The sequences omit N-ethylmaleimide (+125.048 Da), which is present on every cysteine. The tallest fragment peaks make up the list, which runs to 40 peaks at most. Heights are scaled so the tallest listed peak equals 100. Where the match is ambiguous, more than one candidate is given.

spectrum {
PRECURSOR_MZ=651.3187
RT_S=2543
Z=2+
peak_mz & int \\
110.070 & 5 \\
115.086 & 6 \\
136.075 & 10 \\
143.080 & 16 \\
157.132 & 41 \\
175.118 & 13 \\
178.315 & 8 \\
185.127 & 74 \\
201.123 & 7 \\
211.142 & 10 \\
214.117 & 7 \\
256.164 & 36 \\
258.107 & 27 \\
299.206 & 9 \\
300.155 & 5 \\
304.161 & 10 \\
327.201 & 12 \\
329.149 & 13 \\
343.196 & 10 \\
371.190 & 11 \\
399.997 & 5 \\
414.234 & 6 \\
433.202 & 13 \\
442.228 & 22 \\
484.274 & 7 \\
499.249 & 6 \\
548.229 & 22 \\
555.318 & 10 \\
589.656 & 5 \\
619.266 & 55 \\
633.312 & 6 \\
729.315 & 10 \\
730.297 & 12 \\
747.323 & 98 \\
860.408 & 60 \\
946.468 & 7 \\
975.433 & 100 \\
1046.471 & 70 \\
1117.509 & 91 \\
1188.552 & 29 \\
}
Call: LAAADIQADEER, probability 0.99
Elemental formula: C53H88N16O22
Calculated monoisotopic mass: 1300.6259 Da
Error: -2.4 ppm
Explained intensity: 89%
Stretches of unproven order: none
Peak assignments:
975.43 y8
747.32 y6
1117.51 y10
185.13 b2
1046.47 y9
860.41 y7
619.27 y5
157.13 a2
256.16 b3
1188.55 y11
258.11 int. AAD
548.23 y4
442.23 b5
143.08 int. AA
175.12 y1
433.20 y3
730.30 y6-NH3
327.20 b4
371.19 int. AADI
304.16 y2
729.32 y6-H2O
299.21 a4
214.12 int. AAA
414.23 a5
115.09 int. AA-CO
300.16 int. ADI

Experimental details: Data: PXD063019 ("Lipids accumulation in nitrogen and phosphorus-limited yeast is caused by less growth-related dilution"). The study's record names Yarrowia lipolytica and Rhodotorula toruloides. Recorded for this sample: strain: IFO0880; material: cells; method: label-free data-dependent acquisition, Orbitrap Fusion Lumos. Cleaved with trypsin. The data were collected using HCD fragmentation.